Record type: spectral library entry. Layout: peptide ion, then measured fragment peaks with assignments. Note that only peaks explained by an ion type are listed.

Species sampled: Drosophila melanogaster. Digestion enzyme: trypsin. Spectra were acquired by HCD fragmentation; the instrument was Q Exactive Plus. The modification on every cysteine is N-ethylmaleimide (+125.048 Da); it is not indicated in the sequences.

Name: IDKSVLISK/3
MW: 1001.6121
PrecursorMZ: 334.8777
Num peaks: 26
72.08 87 imm(V)
74.06 25 y1^2
84.08 184 imm(K-NH3)
86.10 999 imm(L/I)
88.04 20 imm(D)
129.10 271 y1-H2O
130.09 58 y1-NH3
147.11 123 y1
169.10 43 SV-H2O internal
174.12 16 y3^2
187.11 16 SV internal
201.12 15 a2
216.13 36 y2-H2O
230.66 18 y4^2
234.14 185 y2
244.13 43 DK internal
300.19 23 SVL internal
314.70 38 y6-H2O^2
347.23 110 y3
387.76 21 y7^2
445.27 112 y8^2
460.31 44 y4
525.30 20 b5-H2O
543.31 20 b5
646.41 82 y6
656.40 18 b6
ID confidence: 99%

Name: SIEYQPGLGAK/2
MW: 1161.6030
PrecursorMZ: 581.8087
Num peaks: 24
84.05 137 imm(E-H2O)
84.08 378 imm(K-NH3)
86.10 858 imm(L/I)
101.07 132 imm(Q)
102.06 115 imm(E)
129.07 40 GA internal
129.10 717 y1-H2O
130.09 118 y1-NH3
136.08 175 imm(Y)
147.11 135 y1
173.13 999 a2
201.12 472 b2
215.14 74 IE-CO internal
228.13 37 GLG internal
243.13 59 IE internal
275.17 61 y3
292.13 61 YQ internal
330.17 138 b3
445.28 46 y5
542.33 634 y6
653.36 83 y7-NH3
670.39 71 y7
833.45 228 y8
962.49 344 y9
ID confidence: 99%

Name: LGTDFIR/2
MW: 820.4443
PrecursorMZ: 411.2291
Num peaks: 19
74.06 50 imm(T)
86.10 999 imm(L/I)
120.08 149 imm(F)
143.12 59 a2
158.09 11 y1-NH3
171.11 97 b2
175.12 70 y1
217.08 10 TD internal
271.18 13 y2-NH3
288.20 29 y2
317.17 29 y5-H2O^2
326.18 12 y5^2
345.68 131 y6-H2O^2
402.22 77 prec-H2O^2
435.27 84 y3
550.30 60 y4
651.35 109 y5
690.36 92 y6-H2O
708.37 214 y6
ID confidence: 99%

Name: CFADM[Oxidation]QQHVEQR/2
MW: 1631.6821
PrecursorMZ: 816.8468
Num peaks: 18
175.12 230 y1
303.18 296 y2
348.14 77 a2
376.13 67 b2
432.22 405 y3
504.25 91 y8-CH4SO^2
531.29 167 y4
536.25 143 y8^2
562.20 151 b4
593.76 50 y9^2
629.29 69 y10^2
668.35 274 y5
784.85 999 prec-CH4SO^2
796.41 88 y6
808.34 178 prec-NH3^2
1071.49 68 y8
1102.41 90 b8
1201.48 76 b9
ID confidence: 99%

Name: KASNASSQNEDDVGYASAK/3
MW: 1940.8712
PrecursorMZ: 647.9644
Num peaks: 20
147.11 108 y1
216.10 88 SQ internal
305.18 134 y3
376.22 256 y4
472.25 199 b5
509.23 167 b10^2
559.28 146 b6
596.30 999 y6
615.75 131 b12-NH3^2
624.26 108 b12^2
646.32 103 b7
695.37 213 y7
774.38 273 b8
810.40 343 y8
870.40 104 b9-H2O
871.39 100 b9-NH3
907.42 112 y9-H2O
925.43 526 y9
1168.51 102 y11
1247.52 180 b12
ID confidence: 99%

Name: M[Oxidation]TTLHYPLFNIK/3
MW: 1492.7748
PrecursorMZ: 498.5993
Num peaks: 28
110.07 749 imm(H)
120.08 686 imm(F)
129.10 360 y1-H2O
130.09 115 y1-NH3
136.08 999 imm(Y)
147.11 237 y1
187.14 81 TL-CO internal
197.13 71 TL-H2O internal
215.14 75 TL internal
249.09 74 b2
251.15 106 LH internal
260.20 63 y2
262.12 88 FN internal
301.13 117 HY internal
352.20 114 TLH internal
366.23 371 y6^2
374.24 102 y3
472.26 102 PLFN internal
516.29 238 y8^2
521.31 327 y4
536.28 90 b5-CH4SO
572.29 71 a5
582.27 77 b5-H2O
600.28 174 b5
623.35 140 y10^2
634.39 146 y5
731.44 653 y6
894.51 171 y7
ID confidence: 99%